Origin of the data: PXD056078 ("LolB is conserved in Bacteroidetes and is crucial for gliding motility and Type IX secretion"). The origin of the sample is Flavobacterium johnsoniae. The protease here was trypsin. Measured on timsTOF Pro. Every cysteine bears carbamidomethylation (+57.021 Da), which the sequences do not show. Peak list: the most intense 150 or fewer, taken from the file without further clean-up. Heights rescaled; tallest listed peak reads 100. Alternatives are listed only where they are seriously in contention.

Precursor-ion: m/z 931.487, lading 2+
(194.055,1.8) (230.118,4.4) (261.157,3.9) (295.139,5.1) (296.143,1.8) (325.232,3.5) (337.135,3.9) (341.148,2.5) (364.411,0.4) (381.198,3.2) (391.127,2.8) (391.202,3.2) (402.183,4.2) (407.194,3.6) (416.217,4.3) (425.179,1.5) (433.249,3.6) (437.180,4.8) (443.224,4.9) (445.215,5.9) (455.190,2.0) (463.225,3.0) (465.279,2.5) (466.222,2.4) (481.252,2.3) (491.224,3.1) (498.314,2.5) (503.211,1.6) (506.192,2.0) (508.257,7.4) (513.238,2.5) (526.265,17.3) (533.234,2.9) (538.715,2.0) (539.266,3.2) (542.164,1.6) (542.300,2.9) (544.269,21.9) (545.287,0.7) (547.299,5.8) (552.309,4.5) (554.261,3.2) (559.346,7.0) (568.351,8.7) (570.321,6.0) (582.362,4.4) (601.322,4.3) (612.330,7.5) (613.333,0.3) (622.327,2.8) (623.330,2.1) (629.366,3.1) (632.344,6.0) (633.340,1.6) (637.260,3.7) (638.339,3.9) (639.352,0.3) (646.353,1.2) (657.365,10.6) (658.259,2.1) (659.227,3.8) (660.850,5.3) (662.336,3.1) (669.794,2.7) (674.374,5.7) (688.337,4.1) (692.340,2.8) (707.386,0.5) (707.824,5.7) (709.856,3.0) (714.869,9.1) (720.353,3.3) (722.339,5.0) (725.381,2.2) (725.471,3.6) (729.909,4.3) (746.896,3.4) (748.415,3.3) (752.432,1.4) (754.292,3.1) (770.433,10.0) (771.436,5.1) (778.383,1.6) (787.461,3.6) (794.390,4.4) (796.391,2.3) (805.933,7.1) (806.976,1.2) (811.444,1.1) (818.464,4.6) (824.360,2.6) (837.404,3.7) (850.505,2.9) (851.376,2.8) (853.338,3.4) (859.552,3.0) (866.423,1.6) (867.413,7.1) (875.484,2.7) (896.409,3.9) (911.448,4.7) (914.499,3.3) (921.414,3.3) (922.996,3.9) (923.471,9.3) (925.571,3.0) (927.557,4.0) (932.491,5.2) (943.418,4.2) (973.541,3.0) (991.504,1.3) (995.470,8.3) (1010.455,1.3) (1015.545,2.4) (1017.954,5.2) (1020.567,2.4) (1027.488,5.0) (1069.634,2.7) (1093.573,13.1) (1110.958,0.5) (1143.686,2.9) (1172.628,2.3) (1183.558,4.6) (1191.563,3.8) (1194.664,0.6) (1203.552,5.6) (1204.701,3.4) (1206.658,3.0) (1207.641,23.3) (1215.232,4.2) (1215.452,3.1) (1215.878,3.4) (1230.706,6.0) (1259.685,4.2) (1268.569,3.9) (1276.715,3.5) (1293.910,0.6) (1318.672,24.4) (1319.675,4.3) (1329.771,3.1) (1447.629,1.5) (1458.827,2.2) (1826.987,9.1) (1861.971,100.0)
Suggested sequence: VSQTQPIIEGFDGLMAR
Certainty: strong, 90%
Could also be: n/a
Modifications: none; Calculated mass: 1860.9404 Da; Bonds covered: 6 of 16; Neutral mass: 1860.959 Da; Order not fixed by the main ion series: V1-T4, P6-I8, G10-F11, G13-R17
Peak assignments: 547.299 is y5+, 662.336 is y6+, 866.423 is y8+, 995.470 is y9+, 1318.672 is y12+, 416.217 is b4+, 544.269 is b5+, 714.869 is y13-H2O++, 526.265 is b5-H2O+, 1319.675 is y12+ isotope
Probably mixed in: TTETTVSGLVSIDIEGIK/2 at m/z 932.01, with 559.346 is y5+, 674.374 is y6+, 787.461 is y7+, 1329.771 is y13+